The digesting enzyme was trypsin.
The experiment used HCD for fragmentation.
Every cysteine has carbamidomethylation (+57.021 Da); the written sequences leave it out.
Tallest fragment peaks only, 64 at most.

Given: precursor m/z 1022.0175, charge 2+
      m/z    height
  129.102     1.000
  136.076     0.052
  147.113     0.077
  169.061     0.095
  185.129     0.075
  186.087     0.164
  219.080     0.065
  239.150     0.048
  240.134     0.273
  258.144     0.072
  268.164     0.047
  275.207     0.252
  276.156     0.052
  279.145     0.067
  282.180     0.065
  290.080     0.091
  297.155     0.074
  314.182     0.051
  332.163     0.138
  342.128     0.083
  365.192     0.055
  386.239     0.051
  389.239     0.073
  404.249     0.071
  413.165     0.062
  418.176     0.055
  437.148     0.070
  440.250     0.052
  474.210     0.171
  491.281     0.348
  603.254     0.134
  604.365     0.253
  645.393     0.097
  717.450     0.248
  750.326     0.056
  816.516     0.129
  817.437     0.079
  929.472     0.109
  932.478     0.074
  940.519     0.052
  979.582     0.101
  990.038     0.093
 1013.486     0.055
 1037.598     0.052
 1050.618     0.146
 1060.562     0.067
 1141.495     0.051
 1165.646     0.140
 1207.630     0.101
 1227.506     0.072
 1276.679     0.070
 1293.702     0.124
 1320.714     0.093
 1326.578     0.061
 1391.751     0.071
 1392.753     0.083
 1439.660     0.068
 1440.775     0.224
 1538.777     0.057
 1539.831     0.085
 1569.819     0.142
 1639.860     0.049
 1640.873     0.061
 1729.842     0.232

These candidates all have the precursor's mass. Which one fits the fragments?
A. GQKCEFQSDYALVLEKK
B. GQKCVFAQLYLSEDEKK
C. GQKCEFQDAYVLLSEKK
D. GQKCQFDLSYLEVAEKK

C

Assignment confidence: 0.99
Interpreted peaks: 129.102: y1-H2O, 136.076: immonium Y, 147.113: y1, 169.061: b2-NH3, 186.087: b2, 240.134: int(EK-H2O), 258.144: int(EK), 275.207: y2, 290.080: int(CE), 297.155: b3-NH3, 314.182: b3, 386.239: y3-H2O, 404.249: y3, 418.176: int(KCE), 437.148: int(CEF), 474.210: b4, 491.281: y4, 603.254: b5, 604.365: y5, 717.450: y6, 750.326: b6, 816.516: y7, 929.472: y15(2+), 979.582: y8, 1050.618: y9, 1165.646: y10, 1227.506: b10, 1276.679: y11-NH3, 1293.702: y11, 1326.578: b11, 1439.660: b12, 1440.775: y12, 1569.819: y13, 1729.842: y14